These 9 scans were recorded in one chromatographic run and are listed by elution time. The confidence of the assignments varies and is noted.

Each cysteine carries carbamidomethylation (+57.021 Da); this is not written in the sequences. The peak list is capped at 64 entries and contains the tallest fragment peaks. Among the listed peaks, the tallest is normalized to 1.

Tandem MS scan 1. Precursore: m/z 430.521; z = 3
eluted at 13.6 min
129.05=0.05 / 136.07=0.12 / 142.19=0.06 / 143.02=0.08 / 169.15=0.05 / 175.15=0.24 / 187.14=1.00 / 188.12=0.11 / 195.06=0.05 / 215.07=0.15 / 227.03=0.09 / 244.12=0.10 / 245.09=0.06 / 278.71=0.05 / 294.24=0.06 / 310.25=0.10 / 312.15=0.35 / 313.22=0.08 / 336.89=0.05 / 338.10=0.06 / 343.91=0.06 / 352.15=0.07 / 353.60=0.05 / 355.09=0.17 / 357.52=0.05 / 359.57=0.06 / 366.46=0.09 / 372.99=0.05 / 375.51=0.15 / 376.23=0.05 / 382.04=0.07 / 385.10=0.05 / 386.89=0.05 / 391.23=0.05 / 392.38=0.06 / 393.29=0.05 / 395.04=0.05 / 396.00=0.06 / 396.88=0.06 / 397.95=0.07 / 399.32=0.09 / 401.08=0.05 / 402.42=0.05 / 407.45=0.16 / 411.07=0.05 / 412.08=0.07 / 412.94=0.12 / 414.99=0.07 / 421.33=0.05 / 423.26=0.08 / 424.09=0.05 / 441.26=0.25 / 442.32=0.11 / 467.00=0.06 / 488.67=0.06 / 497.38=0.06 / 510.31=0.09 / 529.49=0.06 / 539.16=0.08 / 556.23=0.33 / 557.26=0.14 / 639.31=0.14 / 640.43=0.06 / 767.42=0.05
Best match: TLEDQM[Oxidation]N[Deamidated]EHR
Match confidence: 0.98
Peak annotations:
ion	m/z
y_1	175.15
a_2	187.14
b_2	215.07
y_2	312.15
y_5++	352.15
y_3	441.26
y_4-NH3	539.16
y_4	556.23
y_4 isotope	557.26

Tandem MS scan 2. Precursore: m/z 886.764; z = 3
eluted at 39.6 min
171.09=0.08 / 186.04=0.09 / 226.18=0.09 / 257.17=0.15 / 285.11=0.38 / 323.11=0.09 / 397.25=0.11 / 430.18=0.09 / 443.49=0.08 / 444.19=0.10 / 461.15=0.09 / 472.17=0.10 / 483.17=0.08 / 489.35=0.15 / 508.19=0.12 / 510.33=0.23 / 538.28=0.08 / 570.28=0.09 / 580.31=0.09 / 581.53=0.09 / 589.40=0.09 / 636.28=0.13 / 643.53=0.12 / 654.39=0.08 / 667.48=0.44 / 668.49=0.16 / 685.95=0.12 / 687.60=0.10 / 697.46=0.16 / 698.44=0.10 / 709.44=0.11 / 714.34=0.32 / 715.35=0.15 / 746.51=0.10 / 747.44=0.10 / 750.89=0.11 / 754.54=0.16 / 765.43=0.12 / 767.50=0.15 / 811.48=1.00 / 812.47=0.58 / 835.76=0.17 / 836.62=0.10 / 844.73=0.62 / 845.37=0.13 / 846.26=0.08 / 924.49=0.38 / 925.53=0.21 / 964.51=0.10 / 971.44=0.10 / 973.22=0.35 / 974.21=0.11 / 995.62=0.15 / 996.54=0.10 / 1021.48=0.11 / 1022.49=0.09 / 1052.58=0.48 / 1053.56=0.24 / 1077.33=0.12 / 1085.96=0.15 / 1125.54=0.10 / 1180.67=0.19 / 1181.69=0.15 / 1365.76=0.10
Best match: GFP[Oxidation]GNPGAP[Oxidation]GSPGPAGQQGAIGSPGPAGP[Oxidation]R
Match confidence: 0.25
Not ruled out: GFP[Oxidation]GNPGAP[Oxidation]GSPGPAGQQGAIGSPGP[Oxidation]AGPR (prob. 0.25); GFP[Oxidation]GNPGAP[Oxidation]GSPGPAGQQGAIGSP[Oxidation]GPAGPR (prob. 0.20); other (prob. 0.30)
Too few site-determining ions to place the modification firmly.
Peak annotations, taking the likeliest candidate:
ion	m/z
y_5++	257.17
b_5	489.35
y_6	570.28
y_7	667.48
y_7 isotope	668.49
b_8	714.34
b_8 isotope	715.35
y_8	754.54
y_17++	767.50
y_9	811.48
y_9 isotope	812.47
y_19++	844.73
y_10 or b_21++	924.49
b_11	971.44
y_22++	973.22
y_11	995.62
y_12	1052.58
y_12 isotope	1053.56
b_13	1125.54
y_13	1180.67
y_13 isotope	1181.69
y_15	1365.76

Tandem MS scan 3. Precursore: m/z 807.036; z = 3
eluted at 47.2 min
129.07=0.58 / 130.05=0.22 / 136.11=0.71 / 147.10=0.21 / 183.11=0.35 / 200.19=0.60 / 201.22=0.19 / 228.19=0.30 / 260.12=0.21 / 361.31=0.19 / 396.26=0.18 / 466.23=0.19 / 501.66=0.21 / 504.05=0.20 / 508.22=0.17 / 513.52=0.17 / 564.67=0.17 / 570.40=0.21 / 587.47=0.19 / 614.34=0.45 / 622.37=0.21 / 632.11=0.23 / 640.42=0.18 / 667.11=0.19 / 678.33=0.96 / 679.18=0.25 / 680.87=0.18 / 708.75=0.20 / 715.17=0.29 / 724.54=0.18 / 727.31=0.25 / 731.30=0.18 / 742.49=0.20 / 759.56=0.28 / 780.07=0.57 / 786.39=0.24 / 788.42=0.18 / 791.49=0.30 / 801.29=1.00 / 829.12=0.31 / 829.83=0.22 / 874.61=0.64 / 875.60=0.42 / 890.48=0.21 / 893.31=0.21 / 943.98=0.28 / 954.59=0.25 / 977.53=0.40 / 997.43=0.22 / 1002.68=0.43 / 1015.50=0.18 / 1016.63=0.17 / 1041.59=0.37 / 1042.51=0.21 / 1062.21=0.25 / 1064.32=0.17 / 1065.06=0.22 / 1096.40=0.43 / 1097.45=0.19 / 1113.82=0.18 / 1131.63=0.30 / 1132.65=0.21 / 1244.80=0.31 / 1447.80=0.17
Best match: ANIRDN[Deamidated]GDGTYTVSYLPDM[Oxidation]SGR
Match confidence: 0.70
Not ruled out: AN[Deamidated]IRDNGDGTYTVSYLPDM[Oxidation]SGR (prob. 0.10); other (prob. 0.20)
Too few site-determining ions to place the modification firmly.
Peak annotations, taking the likeliest candidate:
ion	m/z
imm(Y)	136.11
b_4++	228.19
y_7++	396.26
y_4	466.23
b_10++	508.22
b_5	570.40
b_12++	640.42
y_6	678.33
y_6 isotope	679.18
b_13-H2O++	680.87
b_14-H2O++ or b_7-H2O	724.54
b_7	742.49
y_7	791.49
precursor-H2O+++	801.29
y_8	954.59
b_18++	977.53
b_10-H2O	997.43
b_10	1015.50
y_9	1041.59
y_9 isotope	1042.51
b_14-H2O	1447.80

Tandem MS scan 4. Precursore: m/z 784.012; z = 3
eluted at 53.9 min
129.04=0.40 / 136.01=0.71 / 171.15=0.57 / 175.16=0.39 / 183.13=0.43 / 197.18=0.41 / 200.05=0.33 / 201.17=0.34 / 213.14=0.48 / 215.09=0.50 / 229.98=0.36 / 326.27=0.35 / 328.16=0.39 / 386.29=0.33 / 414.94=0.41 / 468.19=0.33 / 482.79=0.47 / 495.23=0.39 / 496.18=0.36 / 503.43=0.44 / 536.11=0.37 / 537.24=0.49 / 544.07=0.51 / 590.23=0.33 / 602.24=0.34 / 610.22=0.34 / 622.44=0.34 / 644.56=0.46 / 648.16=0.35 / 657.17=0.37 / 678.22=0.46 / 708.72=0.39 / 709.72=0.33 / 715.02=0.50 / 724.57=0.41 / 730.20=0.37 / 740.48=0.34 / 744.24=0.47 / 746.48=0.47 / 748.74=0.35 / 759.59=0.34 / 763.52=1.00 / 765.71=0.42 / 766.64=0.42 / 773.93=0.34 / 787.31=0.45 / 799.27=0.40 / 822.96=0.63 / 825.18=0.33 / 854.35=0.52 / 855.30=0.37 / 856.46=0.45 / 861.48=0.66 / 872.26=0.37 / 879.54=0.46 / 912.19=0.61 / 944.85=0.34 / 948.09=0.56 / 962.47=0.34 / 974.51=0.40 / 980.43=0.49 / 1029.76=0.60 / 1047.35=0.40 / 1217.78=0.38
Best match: NDYATM[Oxidation]LPDSTEIDQDTINR with a sodium ion in place of a proton (+21.982 Da) (unlocalised)
Match confidence: 0.85
Not ruled out: other (prob. 0.15)
Peak annotations:
ion	m/z
imm(Y)	136.01
y_1	175.16
y_4	503.43
y_12++	715.02
y_6	746.48
y_13++	763.52
y_7	861.48
y_8	974.51

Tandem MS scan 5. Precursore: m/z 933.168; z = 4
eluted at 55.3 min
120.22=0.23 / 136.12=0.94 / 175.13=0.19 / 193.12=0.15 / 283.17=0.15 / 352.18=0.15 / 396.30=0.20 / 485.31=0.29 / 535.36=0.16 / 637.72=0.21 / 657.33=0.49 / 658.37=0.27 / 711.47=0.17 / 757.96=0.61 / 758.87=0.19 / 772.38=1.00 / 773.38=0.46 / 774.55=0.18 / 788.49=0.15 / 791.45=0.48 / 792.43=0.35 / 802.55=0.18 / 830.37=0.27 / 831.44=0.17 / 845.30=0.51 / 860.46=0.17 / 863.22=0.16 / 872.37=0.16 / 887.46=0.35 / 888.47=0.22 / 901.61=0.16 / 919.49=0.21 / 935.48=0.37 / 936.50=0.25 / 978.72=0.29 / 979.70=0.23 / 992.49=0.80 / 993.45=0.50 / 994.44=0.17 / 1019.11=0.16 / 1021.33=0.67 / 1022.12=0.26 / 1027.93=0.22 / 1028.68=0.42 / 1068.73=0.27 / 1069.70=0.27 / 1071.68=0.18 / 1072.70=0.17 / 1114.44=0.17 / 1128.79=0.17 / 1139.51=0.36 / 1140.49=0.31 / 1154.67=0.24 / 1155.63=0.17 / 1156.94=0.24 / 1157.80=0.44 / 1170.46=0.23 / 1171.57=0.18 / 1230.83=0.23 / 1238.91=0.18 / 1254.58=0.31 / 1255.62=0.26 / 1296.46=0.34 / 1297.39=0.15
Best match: GPQGHQGPAGPP[Oxidation]GPP[Oxidation]GPP[Oxidation]GP[Oxidation]PGVSGGGYDFGYDGDFYR
Match confidence: 0.30
Not ruled out: GPQGHQGPAGP[Oxidation]PGPP[Oxidation]GPP[Oxidation]GPP[Oxidation]GVSGGGYDFGYDGDFYR (prob. 0.25); GPQGHQGPAGP[Oxidation]P[Oxidation]GPP[Oxidation]GPP[Oxidation]GPPGVSGGGYDFGYDGDFYR (prob. 0.05); other (prob. 0.40)
Too few site-determining ions to place the modification firmly.
Peak annotations, taking the likeliest candidate:
ion	m/z
imm(F)	120.22
imm(Y)	136.12
y_1	175.13
b_3	283.17
y_3	485.31
y_5	657.33
y_5 isotope	658.37
b_16++	711.47
y_6	772.38
y_6 isotope	773.38
b_9	830.37
b_9 isotope	831.44
b_19++	845.30
b_10	887.46
b_10 isotope	888.47
b_20++	901.61
y_7	935.48
y_7 isotope	936.50
b_22++	978.72
y_8	992.49
y_8 isotope	993.45
b_23-H2O++	1019.11
y_19++	1021.33
b_23++	1027.93
b_24++	1071.68
b_26++	1128.79
y_9	1139.51
y_9 isotope	1140.49
b_13	1154.67
b_13 isotope	1155.63
b_27++	1156.94
b_28++	1238.91
y_10	1254.58
y_10 isotope	1255.62
b_29++	1296.46

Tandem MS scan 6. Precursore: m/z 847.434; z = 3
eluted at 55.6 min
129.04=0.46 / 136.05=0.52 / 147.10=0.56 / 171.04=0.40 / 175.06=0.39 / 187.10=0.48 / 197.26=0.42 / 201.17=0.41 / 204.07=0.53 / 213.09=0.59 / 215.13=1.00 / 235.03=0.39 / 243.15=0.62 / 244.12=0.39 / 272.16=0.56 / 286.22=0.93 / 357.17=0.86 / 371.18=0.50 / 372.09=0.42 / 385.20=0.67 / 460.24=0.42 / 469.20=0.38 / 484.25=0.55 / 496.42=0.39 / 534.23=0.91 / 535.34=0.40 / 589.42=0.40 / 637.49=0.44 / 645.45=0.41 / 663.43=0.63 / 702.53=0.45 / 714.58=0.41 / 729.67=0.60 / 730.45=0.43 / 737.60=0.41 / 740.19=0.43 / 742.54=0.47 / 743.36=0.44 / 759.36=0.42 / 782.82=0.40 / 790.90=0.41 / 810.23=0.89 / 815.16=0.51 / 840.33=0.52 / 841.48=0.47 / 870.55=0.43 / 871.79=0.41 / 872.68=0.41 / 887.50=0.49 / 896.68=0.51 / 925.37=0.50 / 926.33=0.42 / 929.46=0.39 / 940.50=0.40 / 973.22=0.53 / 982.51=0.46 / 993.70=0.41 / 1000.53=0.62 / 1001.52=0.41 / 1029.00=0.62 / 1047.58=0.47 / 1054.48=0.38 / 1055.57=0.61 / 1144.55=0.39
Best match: IGDVVLSIDGIN[Deamidated]AQGM[Oxidation]THLEAQNK
Match confidence: 0.55
Not ruled out: IGDVVLSIDGINAQ[Deamidated]GM[Oxidation]THLEAQNK (prob. 0.20); IGDVVLSIDGINAQGM[Oxidation]THLEAQNK selected as M+1 (prob. 0.20)
Peak annotations, taking the likeliest candidate:
ion	m/z
y_1	147.10
b_2	171.04
b_3	286.22
b_4	385.20
y_4	460.24
b_5	484.25
y_5	589.42
y_6	702.53
y_15++	815.16
y_8	940.50
y_19++	1029.00
y_10	1144.55

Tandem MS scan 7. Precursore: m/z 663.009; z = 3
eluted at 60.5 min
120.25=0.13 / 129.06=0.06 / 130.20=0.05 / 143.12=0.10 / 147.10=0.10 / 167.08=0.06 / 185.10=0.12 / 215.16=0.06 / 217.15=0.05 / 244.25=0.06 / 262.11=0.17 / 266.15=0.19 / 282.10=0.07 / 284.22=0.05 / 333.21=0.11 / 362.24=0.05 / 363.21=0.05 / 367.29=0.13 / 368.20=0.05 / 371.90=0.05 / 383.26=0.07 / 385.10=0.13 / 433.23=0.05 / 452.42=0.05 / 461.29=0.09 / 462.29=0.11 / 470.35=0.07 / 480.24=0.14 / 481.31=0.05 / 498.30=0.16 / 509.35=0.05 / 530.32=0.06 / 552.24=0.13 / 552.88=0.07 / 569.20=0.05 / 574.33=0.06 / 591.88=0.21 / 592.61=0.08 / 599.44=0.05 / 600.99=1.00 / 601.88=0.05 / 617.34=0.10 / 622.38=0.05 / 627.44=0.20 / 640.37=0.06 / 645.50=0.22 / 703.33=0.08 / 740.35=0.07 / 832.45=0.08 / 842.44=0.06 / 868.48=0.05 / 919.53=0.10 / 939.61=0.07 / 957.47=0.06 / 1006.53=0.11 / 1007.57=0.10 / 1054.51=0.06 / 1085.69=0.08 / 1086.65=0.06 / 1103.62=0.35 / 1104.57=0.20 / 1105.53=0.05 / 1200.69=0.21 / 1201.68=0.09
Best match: AAPSVTLFPPSSEELQAN[Deamidated]K
Match confidence: 0.99
Peak annotations:
ion	m/z
imm(F)	120.25
y_1-H2O	129.06
b_2	143.12
y_1	147.10
y_2-H2O	244.25
y_2	262.11
y_3	333.21
y_4	461.29
b_6-H2O	509.35
y_10++	552.24
y_5	574.33
y_11-H2O++	591.88
y_11++	600.99
b_7-H2O	622.38
b_7	640.37
y_6	703.33
y_7	832.45
y_8	919.53
y_9	1006.53
y_10	1103.62
y_10 isotope	1104.57
y_11	1200.69
y_11 isotope	1201.68

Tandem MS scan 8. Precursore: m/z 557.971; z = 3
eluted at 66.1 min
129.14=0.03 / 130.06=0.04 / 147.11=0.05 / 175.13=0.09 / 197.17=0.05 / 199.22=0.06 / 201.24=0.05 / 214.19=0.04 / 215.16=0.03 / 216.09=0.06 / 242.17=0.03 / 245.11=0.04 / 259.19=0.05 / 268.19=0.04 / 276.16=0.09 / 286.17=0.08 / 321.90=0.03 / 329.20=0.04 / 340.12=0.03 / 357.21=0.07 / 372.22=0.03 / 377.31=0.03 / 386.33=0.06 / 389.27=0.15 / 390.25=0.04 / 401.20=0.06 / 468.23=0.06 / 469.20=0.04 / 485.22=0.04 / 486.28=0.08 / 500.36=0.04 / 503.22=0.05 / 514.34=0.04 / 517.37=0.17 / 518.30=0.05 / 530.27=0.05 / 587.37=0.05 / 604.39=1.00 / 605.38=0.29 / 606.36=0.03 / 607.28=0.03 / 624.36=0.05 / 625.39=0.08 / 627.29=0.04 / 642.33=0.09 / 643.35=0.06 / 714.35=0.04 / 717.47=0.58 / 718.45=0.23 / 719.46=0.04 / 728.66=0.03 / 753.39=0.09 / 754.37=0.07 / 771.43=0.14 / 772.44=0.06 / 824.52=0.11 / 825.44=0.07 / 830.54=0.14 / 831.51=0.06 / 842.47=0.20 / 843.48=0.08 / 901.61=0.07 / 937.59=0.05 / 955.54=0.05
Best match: QLDEK[Formyl]EALISQLTR
Match confidence: 0.90
Peak annotations:
ion	m/z
y_1	175.13
a_2	214.19
b_2	242.17
y_2	276.16
a_3	329.20
b_3	357.21
y_3-NH3	372.22
y_3	389.27
y_3 isotope	390.25
b_4-H2O	468.23
b_4	486.28
y_4-NH3	500.36
y_4	517.37
y_4 isotope	518.30
y_5-NH3	587.37
y_5	604.39
y_5 isotope	605.38
b_5-H2O	624.36
b_5-NH3	625.39
b_5 or b_11++	642.33
y_6	717.47
y_6 isotope	718.45
b_6-H2O	753.39
b_6	771.43
y_7	830.54
y_7 isotope	831.51
b_7	842.47
b_7 isotope	843.48
y_8	901.61
b_8	955.54

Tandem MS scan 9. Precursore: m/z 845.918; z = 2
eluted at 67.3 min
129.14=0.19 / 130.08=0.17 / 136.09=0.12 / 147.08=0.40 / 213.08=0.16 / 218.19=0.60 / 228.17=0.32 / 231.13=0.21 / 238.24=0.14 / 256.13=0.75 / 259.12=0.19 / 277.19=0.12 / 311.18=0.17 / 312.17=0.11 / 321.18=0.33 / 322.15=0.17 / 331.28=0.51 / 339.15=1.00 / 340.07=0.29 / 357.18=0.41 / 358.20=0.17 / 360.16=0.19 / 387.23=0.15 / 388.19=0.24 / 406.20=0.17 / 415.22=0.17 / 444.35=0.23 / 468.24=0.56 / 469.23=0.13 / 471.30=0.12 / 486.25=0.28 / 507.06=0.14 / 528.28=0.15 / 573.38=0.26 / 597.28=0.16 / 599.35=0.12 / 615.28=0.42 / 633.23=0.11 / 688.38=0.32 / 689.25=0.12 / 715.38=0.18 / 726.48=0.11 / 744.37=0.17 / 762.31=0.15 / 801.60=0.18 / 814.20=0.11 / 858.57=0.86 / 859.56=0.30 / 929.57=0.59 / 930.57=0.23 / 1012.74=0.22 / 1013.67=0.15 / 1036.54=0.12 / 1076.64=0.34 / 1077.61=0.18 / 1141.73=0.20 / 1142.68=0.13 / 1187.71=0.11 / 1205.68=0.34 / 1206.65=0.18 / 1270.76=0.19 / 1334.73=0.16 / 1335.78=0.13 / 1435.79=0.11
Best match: [Formyl]-NLTEEM[Oxidation]AGLDEIIAK
Match confidence: 0.90
Peak annotations:
ion	m/z
y_1-H2O	129.14
y_1	147.08
y_2	218.19
a_2	228.17
b_2-H2O	238.24
b_2	256.13
y_3	331.28
b_3-H2O	339.15
b_3	357.18
y_4	444.35
b_4-H2O	468.24
b_4	486.25
y_5	573.38
b_5-H2O	597.28
b_5	615.28
y_6	688.38
y_6 isotope	689.25
b_6-H2O	744.37
b_6	762.31
y_7	801.60
y_8	858.57
y_8 isotope	859.56
y_9	929.57
y_9 isotope	930.57
y_10	1076.64
y_10 isotope	1077.61
y_11	1205.68
y_11 isotope	1206.65
y_12	1334.73
y_12 isotope	1335.78
y_13	1435.79

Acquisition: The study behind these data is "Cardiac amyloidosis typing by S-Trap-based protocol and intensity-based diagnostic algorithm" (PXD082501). Source species: Homo sapiens. The sample: material: endomyocardial biopsy, amyloid-rich microdissected area; clinical group: cardiac amyloidosis; extract: S-Trap tryptic digest. The sample was digested using trypsin. Fragmentation by HCD; spectra measured on Orbitrap Fusion. MS2 resolution: low (0.5 m/z tolerance).